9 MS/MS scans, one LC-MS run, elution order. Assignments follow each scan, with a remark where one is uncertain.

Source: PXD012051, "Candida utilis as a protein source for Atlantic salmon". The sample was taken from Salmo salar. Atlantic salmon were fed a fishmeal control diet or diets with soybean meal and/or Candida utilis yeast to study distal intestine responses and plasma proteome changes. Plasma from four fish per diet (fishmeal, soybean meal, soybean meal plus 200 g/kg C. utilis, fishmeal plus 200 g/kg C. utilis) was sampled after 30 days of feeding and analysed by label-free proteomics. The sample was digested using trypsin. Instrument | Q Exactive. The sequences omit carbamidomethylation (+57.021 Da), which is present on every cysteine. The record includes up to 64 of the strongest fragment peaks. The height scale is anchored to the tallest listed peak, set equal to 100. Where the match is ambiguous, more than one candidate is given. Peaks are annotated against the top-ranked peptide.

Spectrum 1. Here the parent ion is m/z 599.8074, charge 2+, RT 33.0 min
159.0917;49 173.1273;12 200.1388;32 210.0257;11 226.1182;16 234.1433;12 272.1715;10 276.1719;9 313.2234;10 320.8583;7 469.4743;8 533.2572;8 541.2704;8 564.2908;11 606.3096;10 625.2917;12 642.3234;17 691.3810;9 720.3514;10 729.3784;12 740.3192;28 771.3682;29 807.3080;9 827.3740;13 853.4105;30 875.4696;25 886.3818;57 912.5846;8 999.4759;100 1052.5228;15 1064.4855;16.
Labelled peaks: no ion series assigned
Hits: unidentified

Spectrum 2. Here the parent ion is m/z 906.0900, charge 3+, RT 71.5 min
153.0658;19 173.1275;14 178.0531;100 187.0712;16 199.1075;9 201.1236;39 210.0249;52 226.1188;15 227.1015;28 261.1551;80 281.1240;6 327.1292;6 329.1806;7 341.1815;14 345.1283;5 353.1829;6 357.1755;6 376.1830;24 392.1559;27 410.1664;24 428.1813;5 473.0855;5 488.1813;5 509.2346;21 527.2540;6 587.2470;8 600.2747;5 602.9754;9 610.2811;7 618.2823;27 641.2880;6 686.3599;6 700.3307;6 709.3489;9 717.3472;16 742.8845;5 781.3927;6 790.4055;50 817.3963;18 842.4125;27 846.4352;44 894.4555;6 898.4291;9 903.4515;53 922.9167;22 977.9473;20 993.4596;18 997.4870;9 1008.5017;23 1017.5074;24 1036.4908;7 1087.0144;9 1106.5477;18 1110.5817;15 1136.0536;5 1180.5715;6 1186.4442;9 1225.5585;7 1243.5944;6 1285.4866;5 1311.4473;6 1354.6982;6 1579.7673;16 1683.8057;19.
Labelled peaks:
| m/z | ion |
|---|---|
| 261.1551 | y2 +NK |
| 376.1830 | y3 +N[Deamidated] |
| 618.2823 | y5 +NQ |
| 717.3472 | y6 +V |
| 993.4596 | y8 +FE |
| 1106.5477 | y9 +L |
| 1243.5944 | y10 +H |
| 1683.8057 | y15 |
| 842.4125 | y15 2+ |
| 1136.0536 | y20 2+ |
| 187.0712 | b2 +EG |
| 700.3307 | y6-NH3 |
| 977.9473 | y17-NH3 2+ |
| 327.1292 | b4-H2O |
| 428.1813 | b5-H2O |
| 329.1806 | internal-TVQ |
Hits:
- EGASTVTVQCPSGAQHLFEVNQN[Deamidated]NK (very likely)

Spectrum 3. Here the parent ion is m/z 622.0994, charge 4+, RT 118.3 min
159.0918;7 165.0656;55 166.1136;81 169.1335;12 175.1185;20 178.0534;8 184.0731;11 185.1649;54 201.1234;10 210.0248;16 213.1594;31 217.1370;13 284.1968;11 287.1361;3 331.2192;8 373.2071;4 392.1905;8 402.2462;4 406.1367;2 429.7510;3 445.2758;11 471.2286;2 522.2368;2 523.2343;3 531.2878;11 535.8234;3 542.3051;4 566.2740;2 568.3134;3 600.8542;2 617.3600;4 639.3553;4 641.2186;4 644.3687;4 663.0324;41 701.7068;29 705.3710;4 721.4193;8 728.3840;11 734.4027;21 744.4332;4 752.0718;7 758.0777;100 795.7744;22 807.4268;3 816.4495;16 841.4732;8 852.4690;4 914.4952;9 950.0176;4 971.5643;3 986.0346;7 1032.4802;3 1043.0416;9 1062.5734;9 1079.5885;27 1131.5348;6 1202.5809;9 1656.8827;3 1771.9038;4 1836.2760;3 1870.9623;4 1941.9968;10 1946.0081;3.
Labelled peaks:
| m/z | ion |
|---|---|
| 175.1185 | y1 +R |
| 331.2192 | y2 +R |
| 166.1136 | y2 2+ |
| 373.2071 | y5 2+ +WLD |
| 429.7510 | y6 2+ +L |
| 535.8234 | y8 2+ +VL |
| 816.4495 | y13 2+ |
| 639.3553 | y16 3+ +AGR |
| 663.0324 | y17 3+ +A |
| 734.4027 | y19 3+ +VD |
| 758.0777 | y20 3+ +A |
| 795.7744 | y21 3+ +L |
| 213.1594 | b2 +VL |
| 284.1968 | b3 +A |
| 542.3051 | y4-NH3 |
| 728.3840 | y5-NH3 |
| 841.4732 | y6-NH3 |
| 914.4952 | y15-NH3 2+ |
| 950.0176 | y16-NH3 2+ |
| 1043.0416 | y18-NH3 2+ |
| 185.1649 | a2 |
| 159.0918 | imm W |
Hits:
- VLAVDAAGRPTFSEVLLWLDRR as its M+1 isotope (near certain)

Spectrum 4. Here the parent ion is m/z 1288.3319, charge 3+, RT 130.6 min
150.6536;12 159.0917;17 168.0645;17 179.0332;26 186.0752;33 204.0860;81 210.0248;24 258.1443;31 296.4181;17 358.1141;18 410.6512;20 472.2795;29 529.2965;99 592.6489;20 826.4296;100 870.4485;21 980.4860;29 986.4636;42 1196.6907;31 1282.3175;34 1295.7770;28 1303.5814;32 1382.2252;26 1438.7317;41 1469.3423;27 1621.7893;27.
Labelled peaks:
| m/z | ion |
|---|---|
| 472.2795 | y4 |
| 529.2965 | y5 +G |
| 826.4296 | y8 +PAE |
| 986.4636 | y9 +C |
| 1621.7893 | y15 |
| 1196.6907 | b11 |
| 1295.7770 | b12 +V |
| 258.1443 | y2-H2O |
Hits:
- GRIDTVVQTLLVEAEGTQETVSHNALLCPAEGPVEK as its M+2 isotope (toss-up)

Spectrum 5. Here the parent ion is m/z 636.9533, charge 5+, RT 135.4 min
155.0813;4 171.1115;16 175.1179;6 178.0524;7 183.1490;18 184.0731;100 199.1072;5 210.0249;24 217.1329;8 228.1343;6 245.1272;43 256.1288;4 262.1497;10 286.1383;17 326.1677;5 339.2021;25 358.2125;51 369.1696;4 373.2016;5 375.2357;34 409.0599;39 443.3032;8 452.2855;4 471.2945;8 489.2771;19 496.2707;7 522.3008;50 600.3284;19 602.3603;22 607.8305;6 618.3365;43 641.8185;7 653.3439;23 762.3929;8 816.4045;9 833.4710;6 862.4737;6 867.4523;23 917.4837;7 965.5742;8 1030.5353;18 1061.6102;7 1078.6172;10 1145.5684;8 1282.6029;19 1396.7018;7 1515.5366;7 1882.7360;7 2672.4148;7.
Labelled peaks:
| m/z | ion |
|---|---|
| 175.1179 | y1 +R |
| 262.1497 | y2 +S |
| 375.2357 | y3 +L |
| 522.3008 | y4 +F |
| 653.3439 | y5 +M |
| 816.4045 | y6 +Y |
| 1030.5353 | y8 +LT |
| 1145.5684 | y9 +D |
| 1282.6029 | y10 +H |
| 641.8185 | y10 2+ |
| 762.3929 | y12 2+ +QI |
| 867.4523 | y14 2+ +PI |
| 171.1115 | b2 +IG |
| 286.1383 | b3 +D |
| 496.2707 | b5 +PI |
| 1078.6172 | b10 |
| 245.1272 | y2-NH3 |
| 358.2125 | y3-NH3 |
| 1061.6102 | b10-NH3 |
| 155.0813 | internal-GP |
| 199.1072 | internal-PT |
| 228.1343 | internal-IN |
| 256.1288 | internal-GPT |
| 326.1677 | internal-DPI |
| 339.2021 | internal-PIQ |
| 452.2855 | internal-PIQI |
Hits:
- IGDPIKINLNLGPTPIQIHDLTYMFLSR as its M+1 isotope (near certain)

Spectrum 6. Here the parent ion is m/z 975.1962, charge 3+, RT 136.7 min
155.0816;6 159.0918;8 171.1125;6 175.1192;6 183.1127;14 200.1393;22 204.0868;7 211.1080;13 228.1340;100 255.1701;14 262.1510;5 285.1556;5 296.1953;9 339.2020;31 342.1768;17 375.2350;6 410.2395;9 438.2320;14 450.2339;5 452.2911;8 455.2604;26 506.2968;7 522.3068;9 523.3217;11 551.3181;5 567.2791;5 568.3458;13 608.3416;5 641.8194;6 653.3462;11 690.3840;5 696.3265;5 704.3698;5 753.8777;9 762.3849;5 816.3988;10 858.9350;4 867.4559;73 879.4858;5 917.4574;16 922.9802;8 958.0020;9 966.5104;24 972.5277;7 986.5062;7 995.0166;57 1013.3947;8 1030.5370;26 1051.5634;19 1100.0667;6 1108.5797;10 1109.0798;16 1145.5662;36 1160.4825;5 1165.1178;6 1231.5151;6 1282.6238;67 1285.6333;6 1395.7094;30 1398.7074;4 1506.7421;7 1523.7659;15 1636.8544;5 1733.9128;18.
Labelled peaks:
| m/z | ion |
|---|---|
| 175.1192 | y1 +R |
| 262.1510 | y2 +S |
| 375.2350 | y3 +L |
| 171.1125 | b2 +LG |
| 228.1340 | b3 +G |
| 342.1768 | b4 +N |
| 1109.0798 | b21 2+ |
| 200.1393 | a3 |
Hits:
- LGGNFILKVTPQDFANMTGLVDLTLSR as its M+3 isotope (long shot)

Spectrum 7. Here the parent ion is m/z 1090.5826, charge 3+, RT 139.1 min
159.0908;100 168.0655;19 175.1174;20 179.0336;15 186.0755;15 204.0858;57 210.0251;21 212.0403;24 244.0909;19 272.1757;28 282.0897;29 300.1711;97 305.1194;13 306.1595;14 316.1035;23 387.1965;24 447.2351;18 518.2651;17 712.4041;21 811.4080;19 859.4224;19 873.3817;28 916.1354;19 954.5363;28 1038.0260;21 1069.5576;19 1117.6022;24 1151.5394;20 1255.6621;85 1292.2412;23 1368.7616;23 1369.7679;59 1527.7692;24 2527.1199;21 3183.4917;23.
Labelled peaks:
| m/z | ion |
|---|---|
| 175.1174 | y1 +R |
| 712.4041 | y7 |
| 954.5363 | y9 +EI |
| 1069.5576 | y10 +D |
| 1255.6621 | y12 +SV |
| 1368.7616 | y13 +I |
| 1527.7692 | b14 |
| 159.0908 | imm W |
| 1369.7679 | y13 isotope |
Hits:
- VDWTDAERSAILGLWGKISVDEIGPQALAR as its M+3 isotope (toss-up)

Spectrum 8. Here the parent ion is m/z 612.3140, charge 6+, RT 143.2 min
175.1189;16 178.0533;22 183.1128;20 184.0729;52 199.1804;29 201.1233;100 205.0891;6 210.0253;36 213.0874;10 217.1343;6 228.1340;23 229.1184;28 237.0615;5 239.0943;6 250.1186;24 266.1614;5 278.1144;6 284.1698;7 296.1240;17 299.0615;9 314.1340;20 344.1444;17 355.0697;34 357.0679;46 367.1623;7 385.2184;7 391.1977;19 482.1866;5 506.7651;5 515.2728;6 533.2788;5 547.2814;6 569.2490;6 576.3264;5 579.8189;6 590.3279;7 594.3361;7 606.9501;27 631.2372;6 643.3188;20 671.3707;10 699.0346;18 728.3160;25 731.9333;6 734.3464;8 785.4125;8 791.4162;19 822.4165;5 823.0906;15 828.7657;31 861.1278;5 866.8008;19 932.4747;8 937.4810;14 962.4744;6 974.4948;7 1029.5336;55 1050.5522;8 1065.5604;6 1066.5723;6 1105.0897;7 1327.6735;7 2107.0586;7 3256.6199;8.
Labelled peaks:
| m/z | ion |
|---|---|
| 284.1698 | y2 +HK |
| 385.2184 | y3 +T |
| 785.4125 | y7 |
| 932.4747 | y8 +F |
| 1029.5336 | y9 +P |
| 515.2728 | y9 2+ |
| 822.4165 | y14 2+ |
| 866.8008 | y21 3+ |
| 229.1184 | b2 +DL |
| 344.1444 | b3 +D |
| 728.3160 | b7 |
| 266.1614 | y2-H2O |
| 506.7651 | y9-NH3 2+ |
| 201.1233 | a2 |
| 296.1240 | internal-PDT-H2O |
| 314.1340 | internal-PDT |
Hits:
- DLDPDTAMVLIN[Deamidated]YIFFRGKWDKPFDATLTHK (long shot)
- DLDPDTAMVLINYIFFR[Deamidated]GKWDKPFDATLTHK (long shot)
Too few site-determining ions to place the modification firmly.

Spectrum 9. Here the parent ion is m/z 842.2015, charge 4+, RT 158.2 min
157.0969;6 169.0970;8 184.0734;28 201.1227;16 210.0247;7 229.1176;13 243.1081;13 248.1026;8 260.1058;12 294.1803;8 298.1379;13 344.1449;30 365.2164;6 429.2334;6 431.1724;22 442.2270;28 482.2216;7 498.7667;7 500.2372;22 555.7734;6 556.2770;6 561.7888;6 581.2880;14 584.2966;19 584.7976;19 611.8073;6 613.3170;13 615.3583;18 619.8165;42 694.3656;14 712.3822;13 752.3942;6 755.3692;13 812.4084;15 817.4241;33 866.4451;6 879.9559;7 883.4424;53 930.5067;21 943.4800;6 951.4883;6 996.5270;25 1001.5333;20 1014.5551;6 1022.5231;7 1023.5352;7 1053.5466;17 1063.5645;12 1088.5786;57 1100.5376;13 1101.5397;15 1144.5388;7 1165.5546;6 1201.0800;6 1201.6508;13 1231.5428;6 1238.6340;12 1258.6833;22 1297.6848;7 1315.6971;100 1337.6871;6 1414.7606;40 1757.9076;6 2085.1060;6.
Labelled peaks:
| m/z | ion |
|---|---|
| 294.1803 | y2 +FK |
| 365.2164 | y3 +A |
| 615.3583 | y5 +LH |
| 817.4241 | y7 +SD |
| 930.5067 | y8 +L |
| 1001.5333 | y9 +A |
| 1088.5786 | y10 +S |
| 1201.6508 | y11 +L |
| 1258.6833 | y12 +G |
| 1315.6971 | y13 +G |
| 1414.7606 | y14 +V |
| 1757.9076 | y17 +DDL |
| 1063.5645 | y21 2+ |
| 1014.5551 | y31 3+ |
| 812.4084 | b8 |
| 883.4424 | b9 +A |
| 442.2270 | b9 2+ |
| 996.5270 | b10 +I |
| 498.7667 | b10 2+ |
| 1053.5466 | b11 +G |
| 584.2966 | b12 2+ +N |
| 1238.6340 | b13 +A |
| 619.8165 | b13 2+ |
| 1337.6871 | b14 +V |
| 712.3822 | y6-H2O |
| 1297.6848 | y13-H2O |
| 157.0969 | internal-VG |
| 201.1227 | internal-LS |
| 229.1176 | internal-ID |
| 243.1081 | internal-GNA |
| 260.1058 | internal-MGA |
| 344.1449 | internal-IDD |
| 429.2334 | internal-LSDL |
| 584.7976 | b12 2+ isotope |
Hits:
- KHGSTIMGAIGNAVGVIDDLVGGLSALSDLHAFK as its M+2 isotope (near certain)